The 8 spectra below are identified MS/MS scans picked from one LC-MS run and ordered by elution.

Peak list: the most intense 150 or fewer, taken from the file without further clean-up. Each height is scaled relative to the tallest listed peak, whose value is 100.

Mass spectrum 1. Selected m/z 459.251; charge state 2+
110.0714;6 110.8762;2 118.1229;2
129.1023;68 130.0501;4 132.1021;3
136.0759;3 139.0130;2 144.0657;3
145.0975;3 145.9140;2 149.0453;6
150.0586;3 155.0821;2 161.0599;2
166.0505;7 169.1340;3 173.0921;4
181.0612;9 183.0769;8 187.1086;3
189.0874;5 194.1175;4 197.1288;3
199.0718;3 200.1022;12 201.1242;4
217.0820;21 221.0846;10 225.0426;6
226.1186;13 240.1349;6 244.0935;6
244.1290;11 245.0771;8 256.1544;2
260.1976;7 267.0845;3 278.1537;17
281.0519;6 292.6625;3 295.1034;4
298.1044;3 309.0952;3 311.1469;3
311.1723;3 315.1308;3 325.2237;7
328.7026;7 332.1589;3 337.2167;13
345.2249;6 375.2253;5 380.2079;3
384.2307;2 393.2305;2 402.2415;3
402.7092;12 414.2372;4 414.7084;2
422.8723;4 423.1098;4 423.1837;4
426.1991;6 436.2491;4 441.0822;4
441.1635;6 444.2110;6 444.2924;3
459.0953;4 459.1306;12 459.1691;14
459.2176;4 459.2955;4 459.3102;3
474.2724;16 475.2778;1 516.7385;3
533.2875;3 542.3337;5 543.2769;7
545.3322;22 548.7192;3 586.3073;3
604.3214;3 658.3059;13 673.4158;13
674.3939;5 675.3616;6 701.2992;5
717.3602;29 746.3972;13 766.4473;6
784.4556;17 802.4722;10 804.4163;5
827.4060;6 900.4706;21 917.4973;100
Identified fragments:
132.1021: y1 +L
260.1976: y2 +K
375.2253: y3 +D
545.3322: y5 +AV
337.2167: y6²⁺ +K
802.4722: y7 +E
245.0771: b2 +DE
444.2110: b4 +KA
543.2769: b5 +V
658.3059: b6 +D
328.7026: y6-NH3²⁺
784.4556: y7-H2O
426.1991: b4-H2O
217.0820: a2
917.4973: parent
414.2372: int(KAVD)
Candidates, best first: {"DEKAVDKL": 0.99}
Modifications: none
Species: Homo sapiens

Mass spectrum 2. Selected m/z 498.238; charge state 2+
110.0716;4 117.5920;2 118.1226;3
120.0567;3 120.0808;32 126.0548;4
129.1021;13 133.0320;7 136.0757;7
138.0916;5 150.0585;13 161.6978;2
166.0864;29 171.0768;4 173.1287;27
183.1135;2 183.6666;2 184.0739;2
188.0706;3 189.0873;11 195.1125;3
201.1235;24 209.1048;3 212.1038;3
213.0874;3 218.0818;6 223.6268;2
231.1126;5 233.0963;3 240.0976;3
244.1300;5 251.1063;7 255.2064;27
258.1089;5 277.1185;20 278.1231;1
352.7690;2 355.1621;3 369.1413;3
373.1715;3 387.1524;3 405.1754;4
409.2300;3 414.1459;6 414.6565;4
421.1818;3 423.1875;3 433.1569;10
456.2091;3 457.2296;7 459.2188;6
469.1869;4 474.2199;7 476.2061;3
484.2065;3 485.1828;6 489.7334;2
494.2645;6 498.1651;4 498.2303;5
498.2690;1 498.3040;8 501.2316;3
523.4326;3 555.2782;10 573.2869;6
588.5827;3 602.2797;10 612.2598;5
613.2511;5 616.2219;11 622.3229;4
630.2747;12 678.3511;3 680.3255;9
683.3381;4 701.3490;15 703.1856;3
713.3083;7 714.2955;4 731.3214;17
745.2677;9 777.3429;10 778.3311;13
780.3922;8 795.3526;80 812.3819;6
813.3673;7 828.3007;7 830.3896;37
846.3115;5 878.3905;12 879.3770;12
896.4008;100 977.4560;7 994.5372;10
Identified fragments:
166.0864: y1 +F
423.1875: y3 +QE
680.3255: y5 +KE
795.3526: y6 +D
896.4008: y7 +T
201.1235: b2 +VT
573.2869: b5 +DKE
701.3490: b6 +Q
830.3896: b7 +E
277.1185: y2-H2O
405.1754: y3-H2O
777.3429: y6-H2O
778.3311: y6-NH3
878.3905: y7-H2O
879.3770: y7-NH3
183.1135: b2-H2O
555.2782: b5-H2O
683.3381: b6-H2O
812.3819: b7-H2O
813.3673: b7-NH3
173.1287: a2
240.0976: int(EQ-H2O)
244.1300: int(DK)
258.1089: int(EQ)
355.1621: int(DKE-H2O)
369.1413: int(EQE-H2O)
373.1715: int(DKE)
387.1524: int(EQE)
474.2199: int(TDKE)
501.2316: int(DKEQ)
120.0808: F immonium
278.1231: y2-H2O iso1
Candidates, best first: {"VTDKEQEF": 0.99}
Modifications: none
Species: Homo sapiens
Likely interfering peptide: M[+15.9949]EHAMETM [z=2] - y1 150.0585, y2 251.1063, b3 414.1459, b4 485.1828, b5 616.2219, b6 745.2677, b7 846.3115

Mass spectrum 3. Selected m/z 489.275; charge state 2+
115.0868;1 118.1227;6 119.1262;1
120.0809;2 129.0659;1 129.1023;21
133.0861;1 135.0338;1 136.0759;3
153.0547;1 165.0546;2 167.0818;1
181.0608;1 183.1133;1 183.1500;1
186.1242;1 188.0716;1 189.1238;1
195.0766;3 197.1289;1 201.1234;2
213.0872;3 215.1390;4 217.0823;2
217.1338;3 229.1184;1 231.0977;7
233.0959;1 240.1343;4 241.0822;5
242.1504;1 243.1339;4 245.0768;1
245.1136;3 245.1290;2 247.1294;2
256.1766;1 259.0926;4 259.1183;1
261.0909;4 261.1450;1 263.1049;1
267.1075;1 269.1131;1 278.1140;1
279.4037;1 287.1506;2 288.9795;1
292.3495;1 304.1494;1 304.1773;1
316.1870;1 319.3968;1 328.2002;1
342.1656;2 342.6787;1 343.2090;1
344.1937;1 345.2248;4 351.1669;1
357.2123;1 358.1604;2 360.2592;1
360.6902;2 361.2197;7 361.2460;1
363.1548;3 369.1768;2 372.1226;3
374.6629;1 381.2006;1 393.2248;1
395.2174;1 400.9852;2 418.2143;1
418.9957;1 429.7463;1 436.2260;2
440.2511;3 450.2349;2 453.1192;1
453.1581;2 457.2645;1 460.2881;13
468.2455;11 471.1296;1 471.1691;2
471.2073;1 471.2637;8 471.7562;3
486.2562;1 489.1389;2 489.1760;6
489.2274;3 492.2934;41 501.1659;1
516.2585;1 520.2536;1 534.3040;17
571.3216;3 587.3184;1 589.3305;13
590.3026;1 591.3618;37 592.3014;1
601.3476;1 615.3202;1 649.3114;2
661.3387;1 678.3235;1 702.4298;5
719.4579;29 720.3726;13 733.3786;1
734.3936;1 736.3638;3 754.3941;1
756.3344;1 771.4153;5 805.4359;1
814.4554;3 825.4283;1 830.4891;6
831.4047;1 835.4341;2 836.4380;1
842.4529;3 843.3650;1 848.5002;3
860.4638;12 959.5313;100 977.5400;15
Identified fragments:
189.1238: y2 +AV
345.2248: y3 +R
492.2934: y4 +F
591.3618: y5 +V
719.4579: y6 +K
848.5002: y7 +E
259.0926: b2 +EE
486.2562: b4 +KV
395.2174: b6²⁺ +FR
860.4638: b7 +A
328.2002: y3-NH3
702.4298: y6-NH3
830.4891: y7-H2O
241.0822: b2-H2O
369.1768: b3-H2O
468.2455: b4-H2O
615.3202: b5-H2O
771.4153: b6-H2O
842.4529: b7-H2O
231.0977: a2
977.5400: parent
357.2123: int(EKV)
120.0809: F immonium
Candidates, best first: {"EEKVFRAV": 0.99}
Modifications: none
Species: Homo sapiens

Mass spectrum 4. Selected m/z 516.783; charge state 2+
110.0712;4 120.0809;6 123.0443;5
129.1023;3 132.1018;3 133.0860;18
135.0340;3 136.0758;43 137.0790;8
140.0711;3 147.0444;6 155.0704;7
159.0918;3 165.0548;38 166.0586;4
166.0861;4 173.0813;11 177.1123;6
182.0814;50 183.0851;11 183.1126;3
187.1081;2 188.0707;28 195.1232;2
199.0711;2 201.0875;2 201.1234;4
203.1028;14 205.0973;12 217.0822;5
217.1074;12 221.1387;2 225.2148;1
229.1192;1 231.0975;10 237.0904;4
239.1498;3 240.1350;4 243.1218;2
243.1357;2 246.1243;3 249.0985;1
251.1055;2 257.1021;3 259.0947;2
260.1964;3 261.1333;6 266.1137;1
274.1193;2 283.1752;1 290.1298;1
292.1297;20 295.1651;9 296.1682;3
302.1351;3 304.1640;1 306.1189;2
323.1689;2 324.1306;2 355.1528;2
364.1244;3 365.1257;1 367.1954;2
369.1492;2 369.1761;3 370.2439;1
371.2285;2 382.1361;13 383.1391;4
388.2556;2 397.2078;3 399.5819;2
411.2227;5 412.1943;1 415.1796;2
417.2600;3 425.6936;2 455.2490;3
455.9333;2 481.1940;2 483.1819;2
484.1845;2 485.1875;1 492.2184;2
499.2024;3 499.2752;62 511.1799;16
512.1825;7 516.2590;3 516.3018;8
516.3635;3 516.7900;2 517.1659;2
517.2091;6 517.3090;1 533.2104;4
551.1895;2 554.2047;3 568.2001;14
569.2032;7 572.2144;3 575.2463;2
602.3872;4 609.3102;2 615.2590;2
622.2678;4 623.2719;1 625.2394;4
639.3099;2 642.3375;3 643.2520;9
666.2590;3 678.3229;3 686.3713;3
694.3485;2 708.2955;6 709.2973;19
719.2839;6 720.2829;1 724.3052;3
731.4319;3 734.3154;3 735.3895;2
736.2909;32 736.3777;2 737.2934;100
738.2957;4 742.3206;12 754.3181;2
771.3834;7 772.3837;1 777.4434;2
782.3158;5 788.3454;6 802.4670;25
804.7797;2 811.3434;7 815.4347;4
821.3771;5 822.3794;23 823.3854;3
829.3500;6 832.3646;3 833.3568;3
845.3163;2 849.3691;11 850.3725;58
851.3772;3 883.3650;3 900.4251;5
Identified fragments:
132.1018: y1 +L
260.1964: y2 +K
388.2556: y3 +Q
602.3872: y5 +TI
731.4319: y6 +E
802.4670: y7 +A
231.0975: b2 +TE
302.1351: b3 +A
370.2439: y3-H2O
371.2285: y3-NH3
203.1028: a2
Candidates, best first: {"TEAETIQKL": 0.90}
Modifications: none
Species: Homo sapiens
Likely interfering peptide: DEHEGPALY [z=2] - y1 182.0814, y2 295.1651, b3 382.1361, b4 511.1799, b5 568.2001, b7 736.2909, b8 849.3691

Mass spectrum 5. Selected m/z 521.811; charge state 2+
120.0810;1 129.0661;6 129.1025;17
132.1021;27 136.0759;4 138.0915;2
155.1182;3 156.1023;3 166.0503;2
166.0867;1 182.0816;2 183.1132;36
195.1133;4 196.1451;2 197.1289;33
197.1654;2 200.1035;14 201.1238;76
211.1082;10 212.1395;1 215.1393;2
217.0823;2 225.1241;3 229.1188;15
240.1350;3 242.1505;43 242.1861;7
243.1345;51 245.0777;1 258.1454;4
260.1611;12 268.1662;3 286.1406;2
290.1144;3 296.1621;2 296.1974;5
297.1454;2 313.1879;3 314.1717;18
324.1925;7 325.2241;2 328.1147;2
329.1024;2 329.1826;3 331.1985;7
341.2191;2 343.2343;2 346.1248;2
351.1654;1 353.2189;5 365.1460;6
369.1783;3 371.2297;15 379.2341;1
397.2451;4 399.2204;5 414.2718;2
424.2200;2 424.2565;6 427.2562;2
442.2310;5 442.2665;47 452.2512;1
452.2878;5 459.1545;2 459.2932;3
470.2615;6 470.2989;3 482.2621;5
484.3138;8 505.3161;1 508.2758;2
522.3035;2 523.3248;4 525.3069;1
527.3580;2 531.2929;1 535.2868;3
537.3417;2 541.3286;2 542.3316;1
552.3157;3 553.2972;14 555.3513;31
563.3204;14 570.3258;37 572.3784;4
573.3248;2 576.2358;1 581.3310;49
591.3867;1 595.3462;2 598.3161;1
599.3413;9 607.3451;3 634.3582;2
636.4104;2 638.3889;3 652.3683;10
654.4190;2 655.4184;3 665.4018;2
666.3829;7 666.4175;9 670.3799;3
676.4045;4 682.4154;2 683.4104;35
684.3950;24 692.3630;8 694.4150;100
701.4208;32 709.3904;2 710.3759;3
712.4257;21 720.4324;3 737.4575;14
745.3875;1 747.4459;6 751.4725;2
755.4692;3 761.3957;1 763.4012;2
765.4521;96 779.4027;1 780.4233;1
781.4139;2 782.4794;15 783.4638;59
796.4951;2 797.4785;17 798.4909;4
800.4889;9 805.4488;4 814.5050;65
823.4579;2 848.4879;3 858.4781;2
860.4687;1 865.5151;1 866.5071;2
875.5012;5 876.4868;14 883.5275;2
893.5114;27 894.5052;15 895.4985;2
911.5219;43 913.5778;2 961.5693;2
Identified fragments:
132.1021: y1 +I
260.1611: y2 +Q
331.1985: y3 +A
573.3248: y5 +EL
701.4208: y6 +K
814.5050: y7 +I
913.5778: y8 +V
229.1188: b2 +EV
470.2989: b4 +IK
599.3413: b5 +E
712.4257: b6 +L
783.4638: b7 +A
911.5219: b8 +Q
242.1505: y2-H2O
243.1345: y2-NH3
313.1879: y3-H2O
314.1717: y3-NH3
427.2562: y4-NH3
683.4104: y6-H2O
684.3950: y6-NH3
796.4951: y7-H2O
797.4785: y7-NH3
211.1082: b2-H2O
324.1925: b3-H2O
452.2878: b4-H2O
581.3310: b5-H2O
694.4150: b6-H2O
765.4521: b7-H2O
893.5114: b8-H2O
201.1238: a2
755.4692: a7
883.5275: a8
200.1035: int(AQ)
240.1350: int(KE-H2O)
242.1861: int(IK)
258.1454: int(KE)
353.2189: int(IKE-H2O)
371.2297: int(IKE)
442.2310: int(ELAQ)
442.2665: int(KELA)
484.3138: int(IKEL)
Candidates, best first: {"EVIKELAQI": 0.99}
Modifications: none
Species: Homo sapiens

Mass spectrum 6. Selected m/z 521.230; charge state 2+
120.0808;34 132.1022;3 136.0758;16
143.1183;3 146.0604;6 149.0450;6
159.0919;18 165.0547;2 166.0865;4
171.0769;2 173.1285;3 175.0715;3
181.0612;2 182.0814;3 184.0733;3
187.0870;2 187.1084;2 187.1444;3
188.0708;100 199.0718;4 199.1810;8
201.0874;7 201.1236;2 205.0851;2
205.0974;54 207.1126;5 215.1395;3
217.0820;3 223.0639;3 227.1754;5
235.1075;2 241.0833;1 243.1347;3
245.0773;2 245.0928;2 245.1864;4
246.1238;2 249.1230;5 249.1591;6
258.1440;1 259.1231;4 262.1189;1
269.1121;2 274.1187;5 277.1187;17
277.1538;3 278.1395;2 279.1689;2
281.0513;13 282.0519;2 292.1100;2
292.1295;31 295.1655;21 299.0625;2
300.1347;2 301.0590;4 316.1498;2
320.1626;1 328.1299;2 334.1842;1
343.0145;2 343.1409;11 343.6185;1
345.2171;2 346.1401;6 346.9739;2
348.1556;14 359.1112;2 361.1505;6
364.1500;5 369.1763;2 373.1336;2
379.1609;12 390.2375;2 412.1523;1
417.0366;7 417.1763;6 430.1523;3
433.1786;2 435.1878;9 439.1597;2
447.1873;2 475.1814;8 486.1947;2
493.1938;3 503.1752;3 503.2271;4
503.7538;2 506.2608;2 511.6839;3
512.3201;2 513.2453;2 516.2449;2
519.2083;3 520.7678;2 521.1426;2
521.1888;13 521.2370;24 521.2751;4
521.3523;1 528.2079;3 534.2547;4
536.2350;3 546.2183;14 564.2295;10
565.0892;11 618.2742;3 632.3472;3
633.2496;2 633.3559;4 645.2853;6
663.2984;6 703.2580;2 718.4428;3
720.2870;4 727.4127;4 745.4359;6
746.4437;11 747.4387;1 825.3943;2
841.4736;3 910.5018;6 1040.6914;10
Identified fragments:
205.0974: y1 +W
292.1295: y2 +S
379.1609: y3 +S
217.0820: b2 +ES
364.1500: b3 +F
493.1938: b4 +E
564.2295: b5 +A
663.2984: b6 +V
187.0870: y1-H2O
274.1187: y2-H2O
361.1505: y3-H2O
199.0718: b2-H2O
346.1401: b3-H2O
475.1814: b4-H2O
546.2183: b5-H2O
645.2853: b6-H2O
536.2350: a5
258.1440: int(AVS)
348.1556: int(FEA)
435.1878: int(SFEA)
120.0808: F immonium
159.0919: W immonium
Candidates, best first: {"ESFEAVSSW": 0.99}
Modifications: none
Species: Homo sapiens

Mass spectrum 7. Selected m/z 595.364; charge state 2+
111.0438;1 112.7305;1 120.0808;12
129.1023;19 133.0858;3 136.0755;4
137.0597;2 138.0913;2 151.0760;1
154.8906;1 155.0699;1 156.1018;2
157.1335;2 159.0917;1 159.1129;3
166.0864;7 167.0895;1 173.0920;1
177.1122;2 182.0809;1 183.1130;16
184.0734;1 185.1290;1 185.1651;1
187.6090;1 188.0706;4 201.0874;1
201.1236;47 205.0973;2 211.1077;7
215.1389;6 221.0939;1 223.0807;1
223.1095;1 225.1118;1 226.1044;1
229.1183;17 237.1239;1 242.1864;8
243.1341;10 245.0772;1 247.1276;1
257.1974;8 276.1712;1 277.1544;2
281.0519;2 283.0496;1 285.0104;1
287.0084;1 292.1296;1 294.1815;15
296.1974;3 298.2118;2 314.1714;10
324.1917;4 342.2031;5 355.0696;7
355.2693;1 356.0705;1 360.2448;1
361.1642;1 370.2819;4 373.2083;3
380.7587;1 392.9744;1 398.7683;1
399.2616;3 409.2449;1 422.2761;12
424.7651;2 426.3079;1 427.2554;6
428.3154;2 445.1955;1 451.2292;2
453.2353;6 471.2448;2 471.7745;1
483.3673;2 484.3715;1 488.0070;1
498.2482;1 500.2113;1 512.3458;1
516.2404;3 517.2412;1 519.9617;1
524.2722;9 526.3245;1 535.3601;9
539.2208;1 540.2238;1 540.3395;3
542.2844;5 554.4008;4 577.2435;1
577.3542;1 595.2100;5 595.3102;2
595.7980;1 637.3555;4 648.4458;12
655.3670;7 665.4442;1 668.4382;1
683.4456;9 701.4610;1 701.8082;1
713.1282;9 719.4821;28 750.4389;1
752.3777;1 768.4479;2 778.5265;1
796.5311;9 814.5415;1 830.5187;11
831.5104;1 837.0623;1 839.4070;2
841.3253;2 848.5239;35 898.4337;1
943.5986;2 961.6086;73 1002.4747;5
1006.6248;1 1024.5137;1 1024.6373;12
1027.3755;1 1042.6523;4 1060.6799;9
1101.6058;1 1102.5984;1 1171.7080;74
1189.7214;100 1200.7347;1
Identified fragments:
166.0864: y1 +F
294.1815: y2 +K
422.2761: y3 +K
535.3601: y4 +L
648.4458: y5 +L
719.4821: y6 +A
360.2448: y6²⁺
848.5239: y7 +E
424.7651: y7²⁺
961.6086: y8 +I
1060.6799: y9 +V
229.1183: b2 +EV
342.2031: b3 +I
471.2448: b4 +E
542.2844: b5 +A
655.3670: b6 +L
768.4479: b7 +L
1024.6373: b9 +KK
276.1712: y2-H2O
277.1544: y2-NH3
830.5187: y7-H2O
943.5986: y8-H2O
211.1077: b2-H2O
324.1917: b3-H2O
453.2353: b4-H2O
524.2722: b5-H2O
637.3555: b6-H2O
750.4389: b7-H2O
1006.6248: b9-H2O
201.1236: a2
1189.7214: parent
157.1335: int(AL-CO)
173.0920: int(EA-CO)
185.1290: int(AL)
201.0874: int(EA)
215.1389: int(IE-CO)
242.1864: int(LK)
243.1341: int(IE)
257.1974: int(KK)
298.2118: int(ALL)
314.1714: int(IEA)
355.2693: int(LLK)
370.2819: int(LKK)
426.3079: int(ALLK)
427.2554: int(IEAL)
483.3673: int(LLKK)
120.0808: F immonium
167.0895: y1 iso1
484.3715: int(LLKK) iso1
Candidates, best first: {"EVIEALLKKF": 0.99}
Modifications: none
Species: Homo sapiens

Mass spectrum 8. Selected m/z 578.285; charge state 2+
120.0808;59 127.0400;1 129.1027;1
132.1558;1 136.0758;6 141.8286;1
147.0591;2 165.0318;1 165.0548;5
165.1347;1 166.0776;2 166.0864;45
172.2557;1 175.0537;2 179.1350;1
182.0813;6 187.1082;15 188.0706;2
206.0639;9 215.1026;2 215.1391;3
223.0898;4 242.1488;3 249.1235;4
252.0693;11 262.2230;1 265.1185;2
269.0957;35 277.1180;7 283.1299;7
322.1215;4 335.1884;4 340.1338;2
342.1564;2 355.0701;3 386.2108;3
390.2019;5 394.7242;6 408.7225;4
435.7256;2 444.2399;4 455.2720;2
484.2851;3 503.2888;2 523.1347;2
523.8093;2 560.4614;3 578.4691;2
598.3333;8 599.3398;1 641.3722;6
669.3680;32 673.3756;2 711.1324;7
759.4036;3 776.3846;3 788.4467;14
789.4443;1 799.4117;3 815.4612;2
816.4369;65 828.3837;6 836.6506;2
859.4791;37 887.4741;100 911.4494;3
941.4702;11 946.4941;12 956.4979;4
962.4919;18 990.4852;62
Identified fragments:
166.0864: y1 +F
269.0957: y2 +C
340.1338: y3 +A
828.3837: y7
941.4702: y8 +I
215.1026: b2 +DV
484.2851: b4 +IR
598.3333: b5 +N
669.3680: b6 +A
335.1884: b6²⁺
816.4369: b7 +F
408.7225: b7²⁺
887.4741: b8 +A
444.2399: b8²⁺
990.4852: b9 +C
322.1215: y3-H2O
799.4117: b7-NH3
435.7256: b8-NH3²⁺
187.1082: a2
641.3722: a6
788.4467: a7
859.4791: a8
962.4919: a9
147.0591: int(AC-CO)
175.0537: int(AC)
455.2720: int(IRNA)
120.0808: F immonium
599.3398: b5 iso1
789.4443: a7 iso1
Candidates, best first: {"DVIRNAFACF": 0.99}
Modifications: none

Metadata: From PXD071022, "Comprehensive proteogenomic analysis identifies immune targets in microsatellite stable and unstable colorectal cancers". Sample species: Homo sapiens. Conditions of this sample: material: primary tumor tissue (large intestine); clinical group: colorectal adenocarcinoma; extract: HLA class I peptides (W6/32 immunoprecipitation). The peptides were measured without protease digestion. Analysis was carried out on Orbitrap Ascend.